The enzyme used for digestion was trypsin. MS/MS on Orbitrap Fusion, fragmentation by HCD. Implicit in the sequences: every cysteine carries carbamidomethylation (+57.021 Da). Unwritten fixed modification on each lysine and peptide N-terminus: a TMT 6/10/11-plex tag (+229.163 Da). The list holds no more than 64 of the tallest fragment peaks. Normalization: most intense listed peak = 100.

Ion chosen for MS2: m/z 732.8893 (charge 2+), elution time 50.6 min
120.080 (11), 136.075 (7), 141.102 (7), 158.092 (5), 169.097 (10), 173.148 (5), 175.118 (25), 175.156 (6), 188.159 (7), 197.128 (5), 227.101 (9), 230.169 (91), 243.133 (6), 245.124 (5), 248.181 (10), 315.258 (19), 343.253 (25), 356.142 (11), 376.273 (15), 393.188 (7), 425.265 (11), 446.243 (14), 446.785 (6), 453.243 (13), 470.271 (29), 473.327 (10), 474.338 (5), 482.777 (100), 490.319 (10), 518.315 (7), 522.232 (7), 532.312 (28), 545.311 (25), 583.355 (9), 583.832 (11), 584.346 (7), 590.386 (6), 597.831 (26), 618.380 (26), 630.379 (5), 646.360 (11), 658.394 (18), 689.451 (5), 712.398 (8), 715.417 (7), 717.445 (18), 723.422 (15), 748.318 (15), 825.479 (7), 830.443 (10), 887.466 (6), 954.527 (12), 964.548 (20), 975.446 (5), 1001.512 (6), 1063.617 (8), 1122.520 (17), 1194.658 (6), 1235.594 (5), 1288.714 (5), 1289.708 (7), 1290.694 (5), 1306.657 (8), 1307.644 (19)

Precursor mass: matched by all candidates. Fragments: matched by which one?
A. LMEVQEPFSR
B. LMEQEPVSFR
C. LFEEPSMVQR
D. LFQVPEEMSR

Answer: D
The b and y ion matches total 3 for A, 3 for B, 5 for C and 10 for D.

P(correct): 99%
Fragment assignments:
| m/z | ion |
|---|---|
| 230.169 | cleaved tag |
| 618.380 | b3 |
| 175.118 | y1 |
| 343.253 | b1 |
| 315.258 | a1 |
| 717.445 | b4 |
| 1122.520 | y9 |
| 748.318 | y6 |
| 356.142 | PEE internal |
| 120.080 | Imm-F |
| 490.319 | b2 |
| 522.232 | y4 |
| 393.188 | y3 |
| 590.386 | a3 |
| 689.451 | a4 |
| 245.124 | y2-NH3 |
| 158.092 | y1-NH3 |
| 975.446 | y8 |